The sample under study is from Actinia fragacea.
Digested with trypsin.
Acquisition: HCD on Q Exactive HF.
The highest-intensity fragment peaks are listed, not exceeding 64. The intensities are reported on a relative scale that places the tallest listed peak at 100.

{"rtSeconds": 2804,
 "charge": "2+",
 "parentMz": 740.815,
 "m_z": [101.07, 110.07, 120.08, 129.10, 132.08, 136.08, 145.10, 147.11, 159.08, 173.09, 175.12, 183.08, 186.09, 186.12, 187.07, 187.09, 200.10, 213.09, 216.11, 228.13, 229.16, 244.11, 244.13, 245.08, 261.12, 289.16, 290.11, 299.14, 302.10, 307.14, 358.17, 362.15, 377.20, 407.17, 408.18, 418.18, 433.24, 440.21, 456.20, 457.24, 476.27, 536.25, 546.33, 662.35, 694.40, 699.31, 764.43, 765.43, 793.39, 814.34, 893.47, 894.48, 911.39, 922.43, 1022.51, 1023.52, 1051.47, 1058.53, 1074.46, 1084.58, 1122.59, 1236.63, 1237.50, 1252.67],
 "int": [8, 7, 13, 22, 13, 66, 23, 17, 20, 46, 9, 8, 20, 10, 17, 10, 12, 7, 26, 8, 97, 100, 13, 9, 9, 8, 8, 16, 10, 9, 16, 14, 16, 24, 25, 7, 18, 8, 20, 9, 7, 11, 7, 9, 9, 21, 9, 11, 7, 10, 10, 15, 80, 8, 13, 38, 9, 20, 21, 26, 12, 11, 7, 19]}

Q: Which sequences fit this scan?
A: GWYYPDYTQC[Carbamidomethyl]K
Confidence: 0.99
Close rivals: none

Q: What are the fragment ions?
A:
m/z 101.07: imm Q
m/z 129.10: y1-H2O
m/z 136.08: imm Y
m/z 147.11: y1
m/z 216.11: a2
m/z 244.11: b2
m/z 290.11: y2-NH3
m/z 307.14: y2
m/z 407.17: b3
m/z 418.18: y3-NH3
m/z 456.20: y7^2
m/z 536.25: y4
m/z 699.31: y5
m/z 814.34: y6
m/z 911.39: y7
m/z 1074.46: y8
Apparently also in the isolation window: TAANVEEAFINTAK (2+), giving b2 173.09, b3 244.13, b4 358.17, y4 433.24, b5 457.24, y5 546.33, y7 764.43, y8 893.47, y9 1022.51